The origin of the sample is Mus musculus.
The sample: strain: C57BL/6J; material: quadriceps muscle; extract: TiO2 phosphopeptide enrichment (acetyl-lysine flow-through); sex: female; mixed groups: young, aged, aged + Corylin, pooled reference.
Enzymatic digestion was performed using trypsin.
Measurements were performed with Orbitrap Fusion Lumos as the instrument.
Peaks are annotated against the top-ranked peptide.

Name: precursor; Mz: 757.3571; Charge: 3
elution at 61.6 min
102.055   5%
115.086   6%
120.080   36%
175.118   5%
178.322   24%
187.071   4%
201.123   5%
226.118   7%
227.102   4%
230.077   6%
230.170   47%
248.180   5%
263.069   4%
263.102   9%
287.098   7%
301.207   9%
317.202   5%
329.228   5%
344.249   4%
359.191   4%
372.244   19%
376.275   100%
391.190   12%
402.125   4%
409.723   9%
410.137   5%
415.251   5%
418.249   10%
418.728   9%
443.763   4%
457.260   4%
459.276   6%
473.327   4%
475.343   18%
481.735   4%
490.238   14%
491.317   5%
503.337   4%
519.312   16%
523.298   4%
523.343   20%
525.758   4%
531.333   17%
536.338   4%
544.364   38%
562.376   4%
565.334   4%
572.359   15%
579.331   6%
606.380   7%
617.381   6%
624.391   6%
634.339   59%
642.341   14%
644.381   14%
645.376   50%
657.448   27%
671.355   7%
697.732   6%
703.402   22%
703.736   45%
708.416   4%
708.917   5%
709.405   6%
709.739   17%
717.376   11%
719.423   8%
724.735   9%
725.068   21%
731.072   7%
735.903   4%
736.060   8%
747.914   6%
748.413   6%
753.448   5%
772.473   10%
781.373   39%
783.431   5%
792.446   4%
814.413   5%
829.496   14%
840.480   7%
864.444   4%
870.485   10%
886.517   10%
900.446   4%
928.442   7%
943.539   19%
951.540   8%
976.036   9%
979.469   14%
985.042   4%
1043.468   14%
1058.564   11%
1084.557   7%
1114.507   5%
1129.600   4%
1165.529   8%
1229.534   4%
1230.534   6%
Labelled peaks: y1 376.275 | y2 475.343 | y3 642.341 | b1 301.207 | b2 372.244 | b3 519.312 | b4 634.339 | b5 781.373 | b6 928.442 | b7 1043.468 | b8 1114.507 | b9 1229.534 | y3-H3PO4 544.364 | y4-H3PO4 657.448 | y4-H3PO4^2 329.228 | y5-H3PO4 772.473 | y6-H3PO4 829.496 | y6-H3PO4^2 415.251 | y7-H3PO4 886.517 | y7-H3PO4^2 443.763 | y8-H3PO4 943.539 | y9-H3PO4 1058.564 | y10-H3PO4 1129.600 | b5-CH4SO 717.376 | b6-CH4SO 864.444 | b7-CH4SO 979.469 | b9-CH4SO 1165.529 | a2 344.249 | a3 491.317 | a6 900.446 | internal DA 187.071 | internal DGG 230.077 | internal DM[Oxidation] 263.069 | internal FD 263.102 | internal DGGG 287.098 | internal FDM[Oxidation] 410.137 | imm. F 120.080 | tag ion 230.170 | b9 iso1 1230.534
Match: [TMT6plex]-AAFDM[Oxidation]FDADGGGDIS[Phospho]VK[TMT6plex] 90%
Modified residues: a TMT 6/10/11-plex tag on the N-terminus, oxidation on M5, phosphorylation on S15 and a TMT 6/10/11-plex tag on K17 | Molecular formula: C90[13C]8H151N20[15N]2O35PS | Explained intensity: 53% | Bonds covered: 12 of 16 | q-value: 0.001 | Stretches of unproven order: G10-I14